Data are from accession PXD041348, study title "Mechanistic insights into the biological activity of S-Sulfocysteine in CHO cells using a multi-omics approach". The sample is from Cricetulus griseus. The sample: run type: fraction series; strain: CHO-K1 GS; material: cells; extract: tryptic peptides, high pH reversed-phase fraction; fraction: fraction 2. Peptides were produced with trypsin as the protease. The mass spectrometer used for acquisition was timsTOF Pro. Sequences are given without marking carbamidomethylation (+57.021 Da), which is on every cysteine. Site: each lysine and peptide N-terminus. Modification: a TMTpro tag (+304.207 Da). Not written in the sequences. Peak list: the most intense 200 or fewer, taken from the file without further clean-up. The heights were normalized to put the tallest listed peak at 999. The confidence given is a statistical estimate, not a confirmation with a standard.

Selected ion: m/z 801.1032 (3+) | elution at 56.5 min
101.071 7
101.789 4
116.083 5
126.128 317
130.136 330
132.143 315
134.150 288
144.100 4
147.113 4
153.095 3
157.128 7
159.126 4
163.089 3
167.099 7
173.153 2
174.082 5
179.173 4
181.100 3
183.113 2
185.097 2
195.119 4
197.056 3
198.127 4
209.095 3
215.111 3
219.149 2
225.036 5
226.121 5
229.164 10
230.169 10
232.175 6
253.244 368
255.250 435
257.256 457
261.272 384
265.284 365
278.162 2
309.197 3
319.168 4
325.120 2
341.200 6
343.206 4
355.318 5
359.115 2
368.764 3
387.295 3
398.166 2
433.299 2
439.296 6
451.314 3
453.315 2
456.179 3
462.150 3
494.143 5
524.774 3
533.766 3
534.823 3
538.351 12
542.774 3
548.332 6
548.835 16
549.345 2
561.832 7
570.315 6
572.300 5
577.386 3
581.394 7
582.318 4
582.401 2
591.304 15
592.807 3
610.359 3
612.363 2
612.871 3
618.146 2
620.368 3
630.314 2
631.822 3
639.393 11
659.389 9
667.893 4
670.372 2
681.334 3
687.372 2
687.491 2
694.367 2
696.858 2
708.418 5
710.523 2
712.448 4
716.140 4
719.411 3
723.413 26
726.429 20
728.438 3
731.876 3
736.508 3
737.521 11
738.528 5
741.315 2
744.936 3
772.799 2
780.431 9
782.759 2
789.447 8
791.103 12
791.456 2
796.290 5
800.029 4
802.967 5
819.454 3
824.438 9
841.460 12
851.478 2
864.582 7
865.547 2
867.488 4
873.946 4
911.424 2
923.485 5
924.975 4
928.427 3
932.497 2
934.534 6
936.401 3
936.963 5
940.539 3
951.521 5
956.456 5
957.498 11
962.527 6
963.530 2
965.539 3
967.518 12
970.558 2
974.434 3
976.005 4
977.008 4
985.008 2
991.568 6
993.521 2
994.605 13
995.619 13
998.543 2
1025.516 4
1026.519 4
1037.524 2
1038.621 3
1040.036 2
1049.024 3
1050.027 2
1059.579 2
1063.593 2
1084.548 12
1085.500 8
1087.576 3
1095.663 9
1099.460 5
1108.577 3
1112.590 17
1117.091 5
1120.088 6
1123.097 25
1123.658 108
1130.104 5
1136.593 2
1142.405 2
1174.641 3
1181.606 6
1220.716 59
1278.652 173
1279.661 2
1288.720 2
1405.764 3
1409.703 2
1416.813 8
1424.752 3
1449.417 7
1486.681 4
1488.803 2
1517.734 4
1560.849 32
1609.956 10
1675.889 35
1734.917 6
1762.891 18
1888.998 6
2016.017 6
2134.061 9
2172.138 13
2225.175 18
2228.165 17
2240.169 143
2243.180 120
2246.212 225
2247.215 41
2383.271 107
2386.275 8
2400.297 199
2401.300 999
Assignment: KQEEPPQDDSTSK (confidence 90%)
Mods: only the fixed ones | Precursor mass error: -3.2 ppm | Intensity explained: 45% | Bonds covered: 12 of 12 | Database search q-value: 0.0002 | Order taken from the database: none
Fragment matches: 2401.300 (precursor), 130.136 (reporter ion), 126.128 (reporter ion), 132.143 (reporter ion), 134.150 (reporter ion), 1278.652 (y9), 1123.658 (b4), 1220.716 (b5), 1675.889 (b9), 1560.849 (b8), 723.413 (b7++), 726.429 (y4), 1762.891 (b10), 591.304 (y8++), 994.605 (b3), 841.460 (y5), 538.351 (y2), 1084.548 (y7), 737.521 (b1), 639.393 (y3), 1095.663 (a4), 824.438 (y5-NH3), 659.389 (b6++), 101.071 (imm Q), 1181.606 (y8), 1734.917 (a10), 738.528 (b1 isotope), 708.418 (y4-H2O), 923.485 (b11-H2O++), 976.005 (b12++), 533.766 (y7-H2O++), 542.774 (y7++), 451.314 (y1), 1279.661 (y9 isotope), 433.299 (b2++), 932.497 (b11++)